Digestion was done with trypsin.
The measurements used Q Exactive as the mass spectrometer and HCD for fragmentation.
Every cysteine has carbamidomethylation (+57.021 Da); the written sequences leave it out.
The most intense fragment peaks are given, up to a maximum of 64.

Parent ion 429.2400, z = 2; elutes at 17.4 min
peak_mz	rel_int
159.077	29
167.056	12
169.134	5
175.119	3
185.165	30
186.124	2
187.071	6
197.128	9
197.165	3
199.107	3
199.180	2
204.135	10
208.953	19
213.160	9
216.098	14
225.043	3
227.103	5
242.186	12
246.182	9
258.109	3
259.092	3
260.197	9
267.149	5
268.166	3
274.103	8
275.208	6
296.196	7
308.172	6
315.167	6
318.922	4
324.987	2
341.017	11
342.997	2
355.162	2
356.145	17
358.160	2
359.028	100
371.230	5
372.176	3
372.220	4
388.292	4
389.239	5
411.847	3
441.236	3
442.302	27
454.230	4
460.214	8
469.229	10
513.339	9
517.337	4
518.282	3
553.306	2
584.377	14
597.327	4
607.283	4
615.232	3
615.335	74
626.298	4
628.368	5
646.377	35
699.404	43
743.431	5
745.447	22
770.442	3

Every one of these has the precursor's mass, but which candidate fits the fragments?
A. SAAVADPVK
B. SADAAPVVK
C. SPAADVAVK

Choose B, SADAAPVVK. Matching b and y ions: 5 for A, 8 for B and 2 for C.

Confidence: 0.99
Explained peaks: y2 (246.182); y4 (442.302); y5 (513.339); y6 (584.377); y7 (699.404); y8 (770.442); b2 (159.077); b3 (274.103); int. ADA (258.109); int. APV (268.166); int. PVV (296.196); int. DAAP (355.162)